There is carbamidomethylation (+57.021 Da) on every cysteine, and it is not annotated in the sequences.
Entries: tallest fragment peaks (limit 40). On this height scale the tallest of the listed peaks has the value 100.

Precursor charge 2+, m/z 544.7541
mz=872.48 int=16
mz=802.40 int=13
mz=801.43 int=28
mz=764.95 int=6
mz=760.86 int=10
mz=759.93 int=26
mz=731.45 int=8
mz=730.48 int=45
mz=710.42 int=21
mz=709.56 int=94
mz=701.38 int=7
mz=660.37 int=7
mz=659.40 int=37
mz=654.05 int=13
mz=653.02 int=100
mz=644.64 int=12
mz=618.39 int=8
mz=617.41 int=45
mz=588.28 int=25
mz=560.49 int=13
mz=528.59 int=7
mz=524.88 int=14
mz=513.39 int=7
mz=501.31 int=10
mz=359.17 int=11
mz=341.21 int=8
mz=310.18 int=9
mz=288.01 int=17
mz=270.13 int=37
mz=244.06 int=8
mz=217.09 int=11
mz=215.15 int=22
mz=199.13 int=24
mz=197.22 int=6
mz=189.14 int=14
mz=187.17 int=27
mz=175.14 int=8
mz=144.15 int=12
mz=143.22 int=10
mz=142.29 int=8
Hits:
#1 DTAAAASYYR | 99%
Modifications: none; Calculated mass: 1087.4934 Da; Intensity explained: 40%; Order not fixed by the main ion series: D1-T2, A6-S7
Marked peaks:
mz=872.48 int=16 (y8)
mz=802.40 int=13 (y7 iso1)
mz=801.43 int=28 (y7)
mz=764.95 int=6 (?)
mz=760.86 int=10 (?)
mz=759.93 int=26 (?)
mz=731.45 int=8 (y6 iso1)
mz=730.48 int=45 (y6)
mz=710.42 int=21 (?)
mz=709.56 int=94 (?)
mz=701.38 int=7 (?)
mz=660.37 int=7 (y5 iso1)
mz=659.40 int=37 (y5)
mz=654.05 int=13 (?)
mz=653.02 int=100 (?)
mz=644.64 int=12 (?)
mz=618.39 int=8 (?)
mz=617.41 int=45 (?)
mz=588.28 int=25 (y4 or b7)
mz=560.49 int=13 (?)
mz=528.59 int=7 (?)
mz=524.88 int=14 (?)
mz=513.39 int=7 (?)
mz=501.31 int=10 (y3)
mz=359.17 int=11 (b4)
mz=341.21 int=8 (b4-H2O)
mz=310.18 int=9 (?)
mz=288.01 int=17 (b3)
mz=270.13 int=37 (b3-H2O)
mz=244.06 int=8 (?)
mz=217.09 int=11 (b2)
mz=215.15 int=22 (?)
mz=199.13 int=24 (b2-H2O)
mz=197.22 int=6 (?)
mz=189.14 int=14 (a2)
mz=187.17 int=27 (?)
mz=175.14 int=8 (y1)
mz=144.15 int=12 (?)
mz=143.22 int=10 (?)
mz=142.29 int=8 (?)

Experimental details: Sample: Methylorubrum extorquens PA1. Experimental condition: strain: PA1; material: bacterial cells. Protease used: trypsin. The peptide ions were fragmented by HCD; the mass spectrometer was Orbitrap Fusion. The fragment scans are low resolution (about ±0.5 m/z).